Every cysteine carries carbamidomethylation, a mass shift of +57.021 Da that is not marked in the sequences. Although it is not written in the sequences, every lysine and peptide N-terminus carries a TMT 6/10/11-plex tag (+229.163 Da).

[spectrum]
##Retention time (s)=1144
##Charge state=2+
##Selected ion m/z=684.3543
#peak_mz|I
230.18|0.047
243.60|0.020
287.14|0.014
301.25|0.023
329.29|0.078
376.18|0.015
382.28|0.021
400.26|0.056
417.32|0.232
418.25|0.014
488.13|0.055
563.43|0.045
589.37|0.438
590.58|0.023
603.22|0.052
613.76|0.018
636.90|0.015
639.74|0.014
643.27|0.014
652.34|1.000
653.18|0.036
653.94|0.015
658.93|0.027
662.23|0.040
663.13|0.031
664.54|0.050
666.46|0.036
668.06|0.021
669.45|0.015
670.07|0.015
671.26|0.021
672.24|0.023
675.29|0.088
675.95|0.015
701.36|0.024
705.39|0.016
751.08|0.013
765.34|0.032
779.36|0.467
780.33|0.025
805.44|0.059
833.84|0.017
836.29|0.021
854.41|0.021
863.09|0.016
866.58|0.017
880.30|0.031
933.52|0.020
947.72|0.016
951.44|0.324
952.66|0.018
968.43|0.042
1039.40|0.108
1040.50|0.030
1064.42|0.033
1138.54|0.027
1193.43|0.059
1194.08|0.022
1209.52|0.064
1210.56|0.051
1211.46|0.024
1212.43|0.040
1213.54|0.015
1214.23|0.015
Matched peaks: 417.32 = y3+, 589.37 = y5+, 805.44 = y7+, 968.43 = y8+, 1039.40 = y9+, 329.29 = b1+, 563.43 = b3+, 664.54 = b4+, 779.36 = b5+, 836.29 = b6+, 951.44 = b7+, 1064.42 = b8+, 1193.43 = b9+, 382.28 = b2-H2O+, 933.52 = b7-H2O+, 301.25 = a1+, 675.29 = prec-H2O++, 418.25 = y3+ isotope, 780.33 = b5+ isotope, 1040.50 = y9+ isotope
Shortlist:
* VAYTDGDLER	confident
Modified residues: only the fixed ones
Elemental formula: C56[13C]4H95N14[15N]O21
Mass error: +0.7 ppm
Intensity explained: 51%
Cleavages seen: 9 of 9
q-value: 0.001
Precursor neutral mass: 1366.694 Da
Stretches of unproven order: none

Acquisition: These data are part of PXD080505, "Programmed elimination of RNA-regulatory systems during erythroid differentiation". Species in the dataset: Homo sapiens and Mus musculus. Sample details: material: sorted blood reticulocytes; method: TMT multiplexed, SPS-MS3 with FAIMS; fraction: BPRP fraction 07. Proteins were subjected to digestion with trypsin. MS2 fragmentation method: CID. Fragment m/z values are accurate only to about 0.5.